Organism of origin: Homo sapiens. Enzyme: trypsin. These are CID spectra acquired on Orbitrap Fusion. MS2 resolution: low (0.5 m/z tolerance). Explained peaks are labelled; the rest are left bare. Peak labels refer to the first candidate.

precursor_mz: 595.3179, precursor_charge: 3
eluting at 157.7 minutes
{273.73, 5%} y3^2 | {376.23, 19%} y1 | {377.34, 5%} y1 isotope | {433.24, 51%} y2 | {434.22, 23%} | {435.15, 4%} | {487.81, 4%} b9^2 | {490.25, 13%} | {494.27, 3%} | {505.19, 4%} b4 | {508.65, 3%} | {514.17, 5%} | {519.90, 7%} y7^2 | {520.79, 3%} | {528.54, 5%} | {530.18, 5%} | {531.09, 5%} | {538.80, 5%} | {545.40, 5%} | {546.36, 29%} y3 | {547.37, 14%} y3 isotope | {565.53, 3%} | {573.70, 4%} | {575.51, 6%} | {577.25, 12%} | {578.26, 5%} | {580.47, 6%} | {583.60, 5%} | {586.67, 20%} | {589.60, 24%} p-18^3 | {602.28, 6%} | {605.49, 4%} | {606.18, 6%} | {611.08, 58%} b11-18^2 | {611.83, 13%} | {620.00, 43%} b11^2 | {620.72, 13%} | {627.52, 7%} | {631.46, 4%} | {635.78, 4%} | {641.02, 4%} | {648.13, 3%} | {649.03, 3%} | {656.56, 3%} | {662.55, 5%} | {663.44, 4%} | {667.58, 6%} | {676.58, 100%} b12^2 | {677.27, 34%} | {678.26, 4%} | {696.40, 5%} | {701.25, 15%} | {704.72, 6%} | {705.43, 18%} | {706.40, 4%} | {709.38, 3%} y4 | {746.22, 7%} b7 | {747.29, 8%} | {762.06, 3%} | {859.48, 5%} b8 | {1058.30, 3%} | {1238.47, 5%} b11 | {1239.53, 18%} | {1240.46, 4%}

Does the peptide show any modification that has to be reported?
Yes, record oxidation on M2 and a TMT 6/10/11-plex tag on K14.

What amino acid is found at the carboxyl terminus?
Lysine, symbol K.

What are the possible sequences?
DM[+15.9949]LEAGILDTYLGK[+229.1629]
Confidence: 0.99

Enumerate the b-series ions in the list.
b4, b7, b8, b9, b11 and b12.

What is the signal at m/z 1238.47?
m/z 1238.47: b11, the first 11 residues (DMLEAGILDTY), charge 1+.

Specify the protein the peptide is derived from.
T-complex protein 1 subunit theta (CCT8, P50990), residues 491 to 504.

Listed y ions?
y1, y2, y3, y4 and y7.